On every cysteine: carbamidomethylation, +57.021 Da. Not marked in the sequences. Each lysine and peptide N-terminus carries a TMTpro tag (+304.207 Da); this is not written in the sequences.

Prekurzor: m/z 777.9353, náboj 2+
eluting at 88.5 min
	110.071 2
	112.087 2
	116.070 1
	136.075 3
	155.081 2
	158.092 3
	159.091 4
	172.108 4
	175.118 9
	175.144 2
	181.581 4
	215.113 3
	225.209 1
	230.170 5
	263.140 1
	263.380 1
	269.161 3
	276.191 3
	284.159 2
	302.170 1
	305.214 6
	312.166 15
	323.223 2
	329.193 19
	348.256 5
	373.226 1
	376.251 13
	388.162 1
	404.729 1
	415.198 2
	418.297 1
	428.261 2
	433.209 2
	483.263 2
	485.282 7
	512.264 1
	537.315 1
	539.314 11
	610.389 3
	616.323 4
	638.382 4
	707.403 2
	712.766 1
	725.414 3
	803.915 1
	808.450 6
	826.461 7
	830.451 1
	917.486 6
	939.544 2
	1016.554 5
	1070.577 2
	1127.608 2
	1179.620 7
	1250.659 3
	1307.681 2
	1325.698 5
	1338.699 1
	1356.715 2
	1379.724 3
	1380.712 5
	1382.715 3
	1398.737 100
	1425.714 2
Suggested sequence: AYVSTLMGVPGR
Confidence: 0.99
Elemental formula: C63[13C]7H116N16[15N]2O19S; Calculated mass: 1553.8560 Da; Share of listed intensity explained: 48%; Species: Mus musculus; Observed mass: 1553.856 Da; Residues the ladder does not order: P10-G11
Marked peaks:
112.087: R-NH3 immonium
136.075: Y immonium
155.081: int. PG
158.092: y1-NH3
175.118: y1
215.113: y2-NH3
263.140: int. YV
284.159: int. STL-H2O
302.170: int. STL
305.214: tag ion
312.166: y3-NH3
329.193: y3
348.256: a1
376.251: b1
428.261: y4
433.209: int. STLM
485.282: y5
539.314: b2
610.389: a3
616.323: y6
638.382: b3
707.403: b4-H2O
725.414: b4
808.450: b5-H2O
826.461: b5
830.451: y8
917.486: y9
939.544: b6
1016.554: y10
1070.577: b7
1127.608: b8
1179.620: y11

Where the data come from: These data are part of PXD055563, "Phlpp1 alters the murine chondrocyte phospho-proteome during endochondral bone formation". The sample originates from Mus musculus. Proteins were subjected to digestion with trypsin. Data were collected on Orbitrap Fusion Lumos.